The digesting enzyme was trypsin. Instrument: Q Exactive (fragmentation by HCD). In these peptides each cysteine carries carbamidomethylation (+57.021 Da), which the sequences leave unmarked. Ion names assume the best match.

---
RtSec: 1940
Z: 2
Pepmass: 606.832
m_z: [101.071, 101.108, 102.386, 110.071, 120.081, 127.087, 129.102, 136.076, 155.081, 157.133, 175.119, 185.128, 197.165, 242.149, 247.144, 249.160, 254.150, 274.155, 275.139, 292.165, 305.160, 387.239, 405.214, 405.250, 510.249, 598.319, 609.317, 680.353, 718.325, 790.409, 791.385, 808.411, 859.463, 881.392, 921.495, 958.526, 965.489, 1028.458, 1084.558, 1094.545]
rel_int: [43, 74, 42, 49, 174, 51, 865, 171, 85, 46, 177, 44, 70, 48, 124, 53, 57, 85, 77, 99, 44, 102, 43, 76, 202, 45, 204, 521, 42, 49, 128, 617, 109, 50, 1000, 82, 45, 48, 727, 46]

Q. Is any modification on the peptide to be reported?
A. No reportable modification.

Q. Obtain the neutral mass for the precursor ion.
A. Taking the proton mass 1.00728 off the m/z and then multiplying by 2 gives 1211.649 Da.

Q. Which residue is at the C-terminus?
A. R (arginine).

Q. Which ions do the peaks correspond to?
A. y1 = 175.119, y4 = 510.249, y5 = 609.317, y5++ = 305.160, y6 = 680.353, y7 = 808.411, y8 = 921.495, y9 = 1084.558, b2 = 292.165, b3 = 405.250, y7-NH3 = 791.385, b2-H2O = 274.155, b2-NH3 = 275.139, b3-H2O = 387.239, a1 = 101.108, precursor-NH3++ = 598.319, internal-LQ = 242.149, internal-YLQ = 405.214, imm(Q) = 101.071, imm(F) = 120.081, imm(Y) = 136.076

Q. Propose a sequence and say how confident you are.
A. KYLQAVGMFR (prob. 99%)

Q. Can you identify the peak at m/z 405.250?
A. The identity of the m/z 405.250 peak is b3: the first 3 residues (KYL), charge 1+.

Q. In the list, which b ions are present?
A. b2 and b3.